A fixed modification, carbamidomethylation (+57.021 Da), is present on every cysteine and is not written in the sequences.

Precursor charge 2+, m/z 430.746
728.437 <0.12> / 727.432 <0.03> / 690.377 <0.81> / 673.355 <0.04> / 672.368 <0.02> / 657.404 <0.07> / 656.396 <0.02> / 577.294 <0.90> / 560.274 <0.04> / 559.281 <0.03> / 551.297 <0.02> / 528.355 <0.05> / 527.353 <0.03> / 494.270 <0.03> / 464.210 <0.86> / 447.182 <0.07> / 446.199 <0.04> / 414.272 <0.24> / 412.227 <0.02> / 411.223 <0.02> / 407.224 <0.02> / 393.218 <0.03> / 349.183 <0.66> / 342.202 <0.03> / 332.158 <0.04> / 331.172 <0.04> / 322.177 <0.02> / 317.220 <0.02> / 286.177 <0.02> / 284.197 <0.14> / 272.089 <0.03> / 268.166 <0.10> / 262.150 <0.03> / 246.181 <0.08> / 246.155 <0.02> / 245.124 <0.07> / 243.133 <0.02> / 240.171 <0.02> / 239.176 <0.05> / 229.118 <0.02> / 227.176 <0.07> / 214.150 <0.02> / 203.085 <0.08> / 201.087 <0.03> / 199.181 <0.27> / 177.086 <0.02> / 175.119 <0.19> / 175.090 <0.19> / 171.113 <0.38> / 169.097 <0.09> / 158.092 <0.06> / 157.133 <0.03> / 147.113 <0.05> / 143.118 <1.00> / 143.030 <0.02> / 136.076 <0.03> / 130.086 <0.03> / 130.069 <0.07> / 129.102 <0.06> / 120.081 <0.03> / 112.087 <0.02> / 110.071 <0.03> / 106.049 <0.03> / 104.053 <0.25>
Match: GILLDSSR
Reliability: very high, 99%
Mods: none
Molecular formula: C36H65N11O13
Theoretical neutral mass: 859.4763 Da
Matched intensity: 73%
Bonds covered: 6 of 7
Observed mass: 859.477 Da
Annotated peaks: 175.119 = y1 +R | 262.150 = y2 +S | 349.183 = y3 +S | 464.210 = y4 +D | 577.294 = y5 +L | 690.377 = y6 +L | 171.113 = b2 +GI | 284.197 = b3 +L | 158.092 = y1-17 | 245.124 = y2-17 | 331.172 = y3-18 | 332.158 = y3-17 | 446.199 = y4-18 | 447.182 = y4-17 | 559.281 = y5-18 | 672.368 = y6-18 | 673.355 = y6-17 | 143.118 = a2 | 199.181 = internal IL-28 | 227.176 = internal IL | 229.118 = internal LD | 342.202 = internal LLD | 112.087 = imm(R-17)
Likely co-fragmented peptide: MAEIPAVK (2+), giving 147.113 = y1 | 203.085 = b2 | 246.181 = y2 | 317.220 = y3 | 414.272 = y4 | 527.353 = y5 | 656.396 = y6 | 727.432 = y7

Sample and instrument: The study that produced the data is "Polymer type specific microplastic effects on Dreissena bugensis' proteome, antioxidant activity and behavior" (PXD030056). Material from Dreissena rostriformis bugensis was analysed. The sample: material: digestive gland. Enzymatic digestion was performed using trypsin. Source instrument: Q Exactive HF-X.